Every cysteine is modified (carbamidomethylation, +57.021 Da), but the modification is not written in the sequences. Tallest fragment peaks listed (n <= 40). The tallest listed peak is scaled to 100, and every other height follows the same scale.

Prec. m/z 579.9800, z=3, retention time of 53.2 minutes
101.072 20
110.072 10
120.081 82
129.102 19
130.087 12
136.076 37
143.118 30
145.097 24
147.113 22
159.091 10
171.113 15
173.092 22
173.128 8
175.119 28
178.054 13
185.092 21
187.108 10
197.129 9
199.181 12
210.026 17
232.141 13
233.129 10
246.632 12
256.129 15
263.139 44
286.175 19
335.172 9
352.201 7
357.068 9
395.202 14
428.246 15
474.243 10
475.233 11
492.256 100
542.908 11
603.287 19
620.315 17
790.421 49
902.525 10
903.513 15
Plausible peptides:
- TALLSDSFLGLQPYGR 0.99
Mods: none; Calculated mass: 1736.9097 Da; Precursor mass error: +4.8 ppm; Bonds covered: 9 of 15; Organism: Homo sapiens; Order not fixed by the main ion series: T1-A2, L4-F8, G10-L11
Assigned peaks:
175.119: y1
232.141: y2
395.202: y3
492.256: y4
246.632: y4++
620.315: y5
790.421: y7
903.513: y8
173.092: b2
286.175: b3
474.243: y4-H2O
475.233: y4-NH3
603.287: y5-NH3
145.097: a2
143.118: int(LG-CO)
171.113: int(LG)
101.072: immonium Q
120.081: immonium F
136.076: immonium Y

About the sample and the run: Sample from Homo sapiens. Experimental condition: material: ejaculated spermatozoa. Proteins were cut into peptides with trypsin. Fragmentation mode: HCD.